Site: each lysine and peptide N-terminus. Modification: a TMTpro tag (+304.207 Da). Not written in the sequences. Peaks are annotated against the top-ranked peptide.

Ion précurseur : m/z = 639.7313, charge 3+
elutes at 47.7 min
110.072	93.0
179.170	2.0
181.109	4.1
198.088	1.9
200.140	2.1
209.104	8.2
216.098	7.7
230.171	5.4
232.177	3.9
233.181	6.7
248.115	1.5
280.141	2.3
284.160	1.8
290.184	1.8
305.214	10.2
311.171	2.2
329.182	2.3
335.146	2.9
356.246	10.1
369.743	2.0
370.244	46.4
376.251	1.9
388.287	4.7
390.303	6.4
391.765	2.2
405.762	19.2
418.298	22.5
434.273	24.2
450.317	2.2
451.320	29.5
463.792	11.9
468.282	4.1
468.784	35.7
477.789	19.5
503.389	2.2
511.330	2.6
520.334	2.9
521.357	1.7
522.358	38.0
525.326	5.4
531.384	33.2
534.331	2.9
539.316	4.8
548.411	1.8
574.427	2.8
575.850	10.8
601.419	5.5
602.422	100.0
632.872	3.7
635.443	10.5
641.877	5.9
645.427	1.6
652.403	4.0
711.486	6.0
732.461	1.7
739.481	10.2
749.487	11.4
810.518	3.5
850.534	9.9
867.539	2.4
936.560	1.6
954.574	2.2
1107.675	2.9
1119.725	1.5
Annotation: 110.072 H immonium; 181.109 int(AH-28); 198.088 int(TN-18); 209.104 int(AH); 216.098 int(TN); 280.141 int(AHA); 305.214 cleaved tag; 311.171 int(LTN-18); 329.182 int(LTN); 370.244 b4^2; 390.303 a1; 405.762 b5^2; 418.298 b1; 434.273 b6^2; 451.320 y1; 468.784 b7-18^2; 477.789 b7^2; 503.389 a2; 522.358 y2; 525.326 b8-18^2; 531.384 b2; 534.331 b8^2; 574.427 a3; 575.850 b9-18^2; 602.422 b3; 632.872 b10-18^2; 635.443 y3; 641.877 b10^2; 711.486 a4; 732.461 y4-17; 739.481 b4; 749.487 y4; 810.518 b5; 850.534 y5; 867.539 b6; 936.560 b7-18; 954.574 b7; 1107.675 y8
Peptide: LIAHAGSLTNLAK (prob. 99%)
Modifications: only the fixed ones; Formula: C74[13C]14H151N19[15N]4O23; Precursor error: +0.9 ppm; Matched intensity: 87%; Bond coverage: 12 of 12; Protein match: Nucleolar protein 56 (Nop56, Q9D6Z1); Organism: Mus musculus; Order not shown by the fragments: none

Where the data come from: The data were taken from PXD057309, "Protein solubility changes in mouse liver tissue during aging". Species sampled: Mus musculus. Sample details: run type: fraction series; material: liver; fraction: 15. The protein sample was treated with trypsin for digestion. Spectra from Orbitrap Exploris 480, fragmentation method HCD.